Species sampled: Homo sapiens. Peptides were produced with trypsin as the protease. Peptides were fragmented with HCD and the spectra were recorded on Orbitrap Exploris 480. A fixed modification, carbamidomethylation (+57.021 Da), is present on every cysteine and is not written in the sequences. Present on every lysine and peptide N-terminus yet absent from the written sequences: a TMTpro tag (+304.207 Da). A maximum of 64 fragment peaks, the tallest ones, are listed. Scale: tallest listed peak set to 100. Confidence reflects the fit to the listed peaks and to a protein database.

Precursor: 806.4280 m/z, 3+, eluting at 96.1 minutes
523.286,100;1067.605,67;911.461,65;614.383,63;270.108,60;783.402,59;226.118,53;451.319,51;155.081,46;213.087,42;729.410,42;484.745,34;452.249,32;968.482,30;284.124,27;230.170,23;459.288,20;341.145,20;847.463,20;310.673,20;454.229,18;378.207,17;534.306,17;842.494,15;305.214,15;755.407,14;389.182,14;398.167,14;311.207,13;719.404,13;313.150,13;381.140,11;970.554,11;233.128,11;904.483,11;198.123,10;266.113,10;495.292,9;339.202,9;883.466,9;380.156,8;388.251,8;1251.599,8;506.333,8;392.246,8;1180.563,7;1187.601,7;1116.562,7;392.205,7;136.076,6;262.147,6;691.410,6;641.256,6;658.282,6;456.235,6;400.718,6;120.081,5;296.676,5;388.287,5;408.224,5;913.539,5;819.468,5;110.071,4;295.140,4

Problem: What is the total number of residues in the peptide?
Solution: 17 amino acid residues.

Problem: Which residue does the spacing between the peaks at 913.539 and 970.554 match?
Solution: The interval measures 57.015 and matches glycine (G), residue mass 57.021.

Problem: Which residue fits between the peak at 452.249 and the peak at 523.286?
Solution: For a gap of 71.037, the match is alanine (A), with residue mass 71.037.

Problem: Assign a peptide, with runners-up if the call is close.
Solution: M(+15.99)APYQGPDAVPGALDYK (confident)

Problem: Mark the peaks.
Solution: 523.29 = b2 | 1067.61 = y7 | 911.46 = b5 | 614.38 = y2 | 270.11 = internal GPD | 783.40 = b4 | 226.12 = internal PGA | 451.32 = y1 | 155.08 = internal GP | 213.09 = internal PD | 729.41 = y3 | 452.25 = b1 | 968.48 = b6 | 284.12 = internal PDA | 459.29 = b2-CH4SO | 341.15 = internal GPDA | 847.46 = b5-CH4SO | 454.23 = internal PGALD | 534.31 = y7²⁺ | 842.49 = y4 | 305.21 = intact tag | 755.41 = a4 | 389.18 = internal PYQ | 398.17 = internal QGPD | 719.40 = b4-CH4SO | 970.55 = y6 | 904.48 = b6-CH4SO | 495.29 = a2 | 339.20 = internal PGAL | 883.47 = a5 | 1251.60 = b9 | 1180.56 = b8 | 1187.60 = b9-CH4SO | 1116.56 = b8-CH4SO | 136.08 = imm. Y | 658.28 = internal PYQGPD | 913.54 = y5

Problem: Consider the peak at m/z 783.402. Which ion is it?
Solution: It is b4 at m/z 783.402: the first 4 residues (MAPY), charge 1+.

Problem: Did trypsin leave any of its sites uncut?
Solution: None.